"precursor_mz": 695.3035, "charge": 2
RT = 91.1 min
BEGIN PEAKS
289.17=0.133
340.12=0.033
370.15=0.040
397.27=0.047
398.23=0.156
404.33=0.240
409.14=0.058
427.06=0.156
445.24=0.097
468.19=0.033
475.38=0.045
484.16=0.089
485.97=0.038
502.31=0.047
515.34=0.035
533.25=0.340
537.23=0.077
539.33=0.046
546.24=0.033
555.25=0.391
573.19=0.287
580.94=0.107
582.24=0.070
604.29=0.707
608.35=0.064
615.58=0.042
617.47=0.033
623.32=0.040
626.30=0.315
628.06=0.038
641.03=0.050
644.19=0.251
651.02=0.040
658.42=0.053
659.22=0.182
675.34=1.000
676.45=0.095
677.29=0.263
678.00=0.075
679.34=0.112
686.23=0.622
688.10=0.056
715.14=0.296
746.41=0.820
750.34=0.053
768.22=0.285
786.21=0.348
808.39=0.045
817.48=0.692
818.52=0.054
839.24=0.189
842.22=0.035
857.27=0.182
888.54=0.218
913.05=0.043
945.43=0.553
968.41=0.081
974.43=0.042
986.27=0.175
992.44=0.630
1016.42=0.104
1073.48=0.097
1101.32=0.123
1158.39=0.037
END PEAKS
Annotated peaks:
  289.17 y(3) +GGR
  404.33 y(4) +D
  533.25 y(5) +E
  604.29 y(6) +A
  675.34 y(7) +A
  746.41 y(8) +A
  817.48 y(9) +A
  888.54 y(10) +A
  945.43 y(11) +G
  1016.42 y(12) +A
  1073.48 y(13) +G
  537.23 y(13)++
  580.94 y(14)++ +S
  445.24 b(6)
  502.31 b(7) +G
  573.19 b(8) +A
  644.19 b(9) +A
  715.14 b(10) +A
  786.21 b(11) +A
  857.27 b(12) +A
  986.27 b(13) +E
  1101.32 b(14) +D
  1158.39 b(15) +G
  515.34 y(5)-H2O
  427.06 b(6)-H2O
  484.16 b(7)-H2O
  555.25 b(8)-H2O
  626.30 b(9)-H2O
  768.22 b(11)-H2O
  839.24 b(12)-H2O
  968.41 b(13)-H2O
  686.23 prec-H2O++
  676.45 y(7) isotope
  818.52 y(9) isotope
Ranking:
1. GGDSGAGAAAAAEDGGR, 99%
Chemical formula: C52H84N20O25
Theoretical neutral mass: 1388.5916 Da
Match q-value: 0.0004
Protein's organism: Trichonephila clavipes
Neutral mass: 1388.592 Da
Stretches of unproven order: G1-D3, G16-R17

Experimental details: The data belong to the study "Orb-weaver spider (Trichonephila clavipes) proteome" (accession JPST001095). The sample originates from Trichonephila clavipes. Recorded for this sample: material: dragline silk. The proteins had been digested by trypsin. Tandem mass spectra were obtained on LTQ Orbitrap. Fragments were measured at unit resolution, so match them within 0.5 m/z.